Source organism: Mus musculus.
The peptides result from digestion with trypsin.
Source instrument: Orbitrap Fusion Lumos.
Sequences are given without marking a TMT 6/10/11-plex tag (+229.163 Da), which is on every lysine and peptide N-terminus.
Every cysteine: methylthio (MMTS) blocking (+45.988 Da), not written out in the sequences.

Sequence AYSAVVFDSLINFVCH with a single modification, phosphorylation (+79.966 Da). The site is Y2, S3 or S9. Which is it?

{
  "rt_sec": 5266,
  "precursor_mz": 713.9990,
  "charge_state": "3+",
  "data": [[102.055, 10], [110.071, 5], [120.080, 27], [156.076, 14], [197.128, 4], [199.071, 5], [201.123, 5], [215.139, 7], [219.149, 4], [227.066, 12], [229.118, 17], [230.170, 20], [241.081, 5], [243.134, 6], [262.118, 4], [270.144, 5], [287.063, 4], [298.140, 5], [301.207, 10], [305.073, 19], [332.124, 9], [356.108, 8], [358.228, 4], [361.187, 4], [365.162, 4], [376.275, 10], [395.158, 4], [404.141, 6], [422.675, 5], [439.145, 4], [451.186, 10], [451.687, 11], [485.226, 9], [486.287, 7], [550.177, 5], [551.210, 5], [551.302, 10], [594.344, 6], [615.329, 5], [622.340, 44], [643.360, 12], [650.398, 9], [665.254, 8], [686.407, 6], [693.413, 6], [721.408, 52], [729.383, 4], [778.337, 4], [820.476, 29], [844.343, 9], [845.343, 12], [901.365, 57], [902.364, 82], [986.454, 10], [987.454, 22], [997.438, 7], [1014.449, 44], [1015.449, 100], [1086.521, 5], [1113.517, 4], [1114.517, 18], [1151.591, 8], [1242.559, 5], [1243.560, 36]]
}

Agreement with b4 at 622.340, b5 at 721.408 and b6 at 820.476 is found for S9 but not for S3. A modification at S9 accounts for b4 at 622.340, b5 at 721.408 and b6 at 820.476, whereas one at Y2 does not. The site is S9, that is, AYSAVVFDS(+79.97)LINFVCH.

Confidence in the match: 99%
Ion assignments: {"110.071": "H immonium", "120.080": "F immonium", "156.076": "y1", "230.170": "whole tag", "287.063": "y2-H2O", "301.207": "b1", "305.073": "y2", "361.187": "internal NFV", "404.141": "y3", "551.210": "y4", "551.302": "b3", "594.344": "a4", "622.340": "b4", "665.254": "y5", "693.413": "a5", "721.408": "b5", "778.337": "y6", "820.476": "b6", "1151.591": "b9-H3PO4"}